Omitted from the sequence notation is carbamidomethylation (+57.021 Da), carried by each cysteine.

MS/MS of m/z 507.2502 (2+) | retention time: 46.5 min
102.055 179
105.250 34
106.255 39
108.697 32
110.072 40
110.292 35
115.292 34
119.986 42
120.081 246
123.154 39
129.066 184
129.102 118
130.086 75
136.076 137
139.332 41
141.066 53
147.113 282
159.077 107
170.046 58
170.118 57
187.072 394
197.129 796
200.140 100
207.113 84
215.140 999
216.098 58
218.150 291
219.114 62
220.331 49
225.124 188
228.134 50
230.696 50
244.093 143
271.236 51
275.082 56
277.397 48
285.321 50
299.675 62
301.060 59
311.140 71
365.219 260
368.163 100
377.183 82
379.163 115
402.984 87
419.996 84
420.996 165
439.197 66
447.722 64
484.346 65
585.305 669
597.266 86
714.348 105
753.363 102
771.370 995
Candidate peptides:
* EIGEGYFAK (99%)
Modifications: none
Formula: C47H68N10O15
Theoretical neutral mass: 1012.4866 Da
Bonds covered: 6 of 8
From protein: LCCL domain-containing protein (PBANKA_1300700, A0A509API0)
Protein positions: 1079-1087
Species: Plasmodium berghei
Order not fixed by the main ion series: E1-I2, G5-Y6
Ions assigned: y1+ +K = 147.113 | y2+ +A = 218.150 | y3+ +F = 365.219 | y5+ +GY = 585.305 | y6+ +E = 714.348 | y7+ +G = 771.370 | y1-H2O+ = 129.102 | y1-NH3+ = 130.086 | y2-H2O+ = 200.140 | y7-H2O+ = 753.363 | y7-H2O++ = 377.183 | b2-H2O+ = 225.124 | a1+ = 102.055 | a2+ = 215.140 | internal-GE-CO = 159.077 | internal-GE = 187.072 | internal-FA = 219.114 | internal-GEG = 244.093 | internal-YF = 311.140 | internal-GYF = 368.163 | internal-GYFA = 439.197 | F immonium = 120.081 | Y immonium = 136.076

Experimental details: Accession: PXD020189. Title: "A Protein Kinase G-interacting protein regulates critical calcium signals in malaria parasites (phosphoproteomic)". organism=Plasmodium berghei ANKA. Proteins separated by SDS-PAGE, 180-220 kDa band excised, in-gel trypsin digestion, TiO2 then Fe-NTA phosphopeptide enrichment; nanoLC C18 90 min gradient, Orbitrap Fusion Lumos DDA with HCD. Conditions of this sample: strain: ANKA. The peptides result from digestion with trypsin. Data were collected on Orbitrap Fusion Lumos.